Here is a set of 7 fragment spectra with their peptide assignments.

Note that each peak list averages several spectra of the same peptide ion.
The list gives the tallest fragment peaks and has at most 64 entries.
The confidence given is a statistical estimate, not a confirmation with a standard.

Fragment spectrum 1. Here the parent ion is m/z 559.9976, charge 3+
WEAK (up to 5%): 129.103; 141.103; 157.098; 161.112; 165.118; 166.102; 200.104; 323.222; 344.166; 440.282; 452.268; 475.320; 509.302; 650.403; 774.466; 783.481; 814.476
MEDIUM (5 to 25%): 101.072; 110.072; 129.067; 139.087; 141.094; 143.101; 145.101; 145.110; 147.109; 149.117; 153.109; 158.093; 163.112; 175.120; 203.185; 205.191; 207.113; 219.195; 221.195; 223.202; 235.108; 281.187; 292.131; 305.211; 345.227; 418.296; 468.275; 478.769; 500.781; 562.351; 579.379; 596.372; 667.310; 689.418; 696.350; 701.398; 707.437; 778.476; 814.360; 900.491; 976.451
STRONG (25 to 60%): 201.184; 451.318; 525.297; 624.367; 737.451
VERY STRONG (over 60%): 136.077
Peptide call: [iTRAQ8plex]-YGVIYAGAQK[iTRAQ8plex]
Est. probability: 99%
Runners-up: none
Molecular formula: C64[13C]14H124N18[15N]2O20; Explained intensity: 53%
Fragment annotation:
imm(Y)	136.08
b_3	624.37
b_4	737.45
b_2	525.30
y_1	451.32
imm(Q)	101.07
whole tag	305.21
y_4	707.44
a_3	596.37
y_2-NH3	562.35
b_1	468.28
internal AG	129.07
internal YA-CO	207.11
internal YA	235.11
y_2	579.38
y_4-H2O	689.42
y_5	778.48
internal YAG	292.13
internal GV-CO	129.10
internal GV	157.10
internal AQ	200.10
a_1	440.28

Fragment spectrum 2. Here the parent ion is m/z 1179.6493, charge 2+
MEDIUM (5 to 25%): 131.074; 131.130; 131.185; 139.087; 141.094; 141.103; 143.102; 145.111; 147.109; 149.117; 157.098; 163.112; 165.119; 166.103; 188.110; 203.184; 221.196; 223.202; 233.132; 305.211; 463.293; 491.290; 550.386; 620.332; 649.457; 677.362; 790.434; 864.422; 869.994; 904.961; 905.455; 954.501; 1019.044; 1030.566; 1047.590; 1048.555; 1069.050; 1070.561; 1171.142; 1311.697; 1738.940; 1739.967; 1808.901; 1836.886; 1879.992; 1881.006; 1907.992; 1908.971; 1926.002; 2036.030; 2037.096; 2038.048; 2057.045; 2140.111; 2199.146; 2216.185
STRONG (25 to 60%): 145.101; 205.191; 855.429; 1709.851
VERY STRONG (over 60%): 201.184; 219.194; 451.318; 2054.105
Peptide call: [iTRAQ8plex]-WEGITRPYSAEDVVK[iTRAQ8plex]
Est. probability: 99%
Runners-up: none
Molecular formula: C93[13C]14H168N26[15N]2O31; Explained intensity: 40%
Fragment annotation:
y_1	451.32
b_12	1709.85
b_12²⁺	855.43
y_3	649.46
whole tag	305.21
b_14 iso1	1908.97
a_14 iso1	1881.01
b_2	620.33
b_1	491.29
y_2	550.39
b_14	1907.99
b_13²⁺ iso1	905.46
prec-NH3²⁺	1171.14
a_14	1879.99
b_13²⁺	904.96
a_1	463.29
b_6	1047.59
b_4	790.43
y_9	1311.70
b_14²⁺	954.50
b_6-NH3	1030.57
y_13²⁺	869.99
b_3	677.36
y_13	1738.94
b_13	1808.90
y_13 iso1	1739.97

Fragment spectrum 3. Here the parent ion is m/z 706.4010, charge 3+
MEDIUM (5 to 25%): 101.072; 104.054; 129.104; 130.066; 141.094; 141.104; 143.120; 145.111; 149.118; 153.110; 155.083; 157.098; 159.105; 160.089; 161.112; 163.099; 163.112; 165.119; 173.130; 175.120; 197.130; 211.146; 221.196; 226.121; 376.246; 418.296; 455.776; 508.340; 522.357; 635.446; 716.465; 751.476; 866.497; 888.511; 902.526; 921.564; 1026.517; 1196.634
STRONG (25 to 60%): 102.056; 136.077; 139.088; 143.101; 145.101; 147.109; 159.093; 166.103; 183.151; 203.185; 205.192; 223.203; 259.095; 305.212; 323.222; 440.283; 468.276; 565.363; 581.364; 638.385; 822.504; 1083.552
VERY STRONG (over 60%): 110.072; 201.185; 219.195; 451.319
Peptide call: [iTRAQ8plex]-YIGIDC[Carbamidomethyl]GIVGSLNK[iTRAQ8plex]
Est. probability: 99%
Runners-up: none
Molecular formula: C80[13C]14H157N23[15N]2O27S; Explained intensity: 30%
Fragment annotation:
y_1	451.32
imm(Y)	136.08
whole tag	305.21
b_7	1083.55
y_2	565.36
b_1	468.28
a_1	440.28
y_5	822.50
b_3	638.39
b_2	581.36
b_4	751.48
b_8	1196.63
b_5	866.50
b_6	1026.52
y_6	921.56

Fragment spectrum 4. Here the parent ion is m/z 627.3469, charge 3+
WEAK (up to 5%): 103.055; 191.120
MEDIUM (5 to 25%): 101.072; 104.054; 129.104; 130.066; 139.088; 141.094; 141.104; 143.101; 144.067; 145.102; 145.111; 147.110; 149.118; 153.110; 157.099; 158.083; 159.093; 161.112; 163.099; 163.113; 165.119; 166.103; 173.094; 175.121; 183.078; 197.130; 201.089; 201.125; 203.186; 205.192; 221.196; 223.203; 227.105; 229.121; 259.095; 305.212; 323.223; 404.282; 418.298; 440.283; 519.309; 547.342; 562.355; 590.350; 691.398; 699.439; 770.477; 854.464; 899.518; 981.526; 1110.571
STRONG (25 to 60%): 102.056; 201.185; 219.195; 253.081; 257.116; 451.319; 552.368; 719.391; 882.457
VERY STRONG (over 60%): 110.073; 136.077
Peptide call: [iTRAQ8plex]-VN[Deamidated]AEYVEAFTK[iTRAQ8plex]
Est. probability: 99%
Runners-up: none
Molecular formula: C72[13C]14H134N18[15N]2O26; Explained intensity: 41%
Fragment annotation:
imm(Y)	136.08
b_4	719.39
y_1	451.32
b_5	882.46
imm(E)	102.06
y_2	552.37
b_1	404.28
whole tag	305.21
b_2	519.31
y_3	699.44
b_3	590.35
b_6	981.53
a_5	854.46
y_4	770.48
b_7	1110.57
a_3	562.36
y_5	899.52
a_4	691.40

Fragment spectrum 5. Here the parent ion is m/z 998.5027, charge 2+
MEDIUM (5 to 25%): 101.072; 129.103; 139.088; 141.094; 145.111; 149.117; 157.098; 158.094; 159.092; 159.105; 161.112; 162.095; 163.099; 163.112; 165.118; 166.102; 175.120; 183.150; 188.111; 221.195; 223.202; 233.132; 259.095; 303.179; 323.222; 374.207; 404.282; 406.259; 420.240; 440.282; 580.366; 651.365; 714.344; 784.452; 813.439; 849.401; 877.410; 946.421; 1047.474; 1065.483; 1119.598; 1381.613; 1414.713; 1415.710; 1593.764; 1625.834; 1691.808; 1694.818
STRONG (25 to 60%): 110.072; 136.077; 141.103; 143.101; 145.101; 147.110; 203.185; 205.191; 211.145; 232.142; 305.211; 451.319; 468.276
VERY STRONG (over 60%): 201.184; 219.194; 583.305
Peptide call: [iTRAQ8plex]-YDMYSTFGFEK[iTRAQ8plex]
Est. probability: 99%
Runners-up: none
Molecular formula: C79[13C]14H134N18[15N]2O26S; Explained intensity: 26%
Fragment annotation:
b_2	583.31
y_1	451.32
b_1	468.28
whole tag	305.21
imm(Y)	136.08
a_1	440.28
b_3	714.34
b_4	877.41
y_2	580.37
y_4	784.45
a_4	849.40
b_6	1065.48
y_7	1119.60
b_5-H2O	946.42
b_6-H2O	1047.47

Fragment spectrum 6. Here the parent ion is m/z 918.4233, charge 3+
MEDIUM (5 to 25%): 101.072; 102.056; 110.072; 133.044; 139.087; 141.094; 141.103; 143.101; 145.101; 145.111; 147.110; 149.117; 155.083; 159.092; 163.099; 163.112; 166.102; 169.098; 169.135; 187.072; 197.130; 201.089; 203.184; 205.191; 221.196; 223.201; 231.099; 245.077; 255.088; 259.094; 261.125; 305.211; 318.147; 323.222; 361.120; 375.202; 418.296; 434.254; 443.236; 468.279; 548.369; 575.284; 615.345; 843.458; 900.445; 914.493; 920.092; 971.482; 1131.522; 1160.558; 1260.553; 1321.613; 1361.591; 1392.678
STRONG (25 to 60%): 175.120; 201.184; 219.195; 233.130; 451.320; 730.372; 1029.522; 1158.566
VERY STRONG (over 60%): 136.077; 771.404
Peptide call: [iTRAQ8plex]-YFDIADEYATEC[Carbamidomethyl]AEPVAEAER
Est. probability: 99%
Runners-up: none
Molecular formula: C113[13C]7H177N28[15N]O43S; Explained intensity: 56%
Fragment annotation:
imm(Y)	136.08
y_7	771.40
b_3	730.37
y_1	175.12
b_7	1158.57
b_6	1029.52
y_10	1131.52
imm(E)	102.06
y_3	375.20
b_4	843.46
whole tag	305.21
b_1	468.28
y_8	900.45
b_5	914.49
y_9	971.48
y_5	575.28
internal PV-CO	169.14
imm(C(cam))	133.04
internal DE	245.08
internal PV	197.13
b_2	615.35
internal AE	201.09
b_9	1392.68
internal EC[Carbamidomethyl]A	361.12
b_8	1321.61
y_12	1361.59
y_11	1260.55
internal TE	231.10
internal AD	187.07

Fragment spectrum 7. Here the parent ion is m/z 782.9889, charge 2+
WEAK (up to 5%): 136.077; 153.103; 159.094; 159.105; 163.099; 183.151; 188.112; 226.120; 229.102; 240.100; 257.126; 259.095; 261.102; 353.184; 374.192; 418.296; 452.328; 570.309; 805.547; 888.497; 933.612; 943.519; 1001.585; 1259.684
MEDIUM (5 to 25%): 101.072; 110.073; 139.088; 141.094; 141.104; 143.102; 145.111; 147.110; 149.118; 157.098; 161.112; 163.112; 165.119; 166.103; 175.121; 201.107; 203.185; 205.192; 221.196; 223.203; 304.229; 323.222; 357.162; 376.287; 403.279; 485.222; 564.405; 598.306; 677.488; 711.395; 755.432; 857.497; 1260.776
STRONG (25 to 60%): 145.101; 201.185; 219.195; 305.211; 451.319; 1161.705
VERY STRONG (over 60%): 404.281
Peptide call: [iTRAQ8plex]-VPMQQLLK[iTRAQ8plex]
Est. probability: 99%
Runners-up: none
Molecular formula: C57[13C]14H125N17[15N]2O17S; Explained intensity: 43%
Fragment annotation:
b_1	404.28
whole tag	305.21
y_7	1161.71
y_1	451.32
a_1	376.29
y_2	564.41
internal PMQQ	485.22
internal PMQ	357.16
internal PMQQL	598.31
y_3	677.49
internal PMQQLL	711.40
imm(Q)	101.07
y_4²⁺	403.28
y_1 iso1	452.33
b_5	888.50
y_4	805.55
y_5	933.61
b_6	1001.59

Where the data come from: Biological source: Escherichia coli. The peptide ions were fragmented by HCD.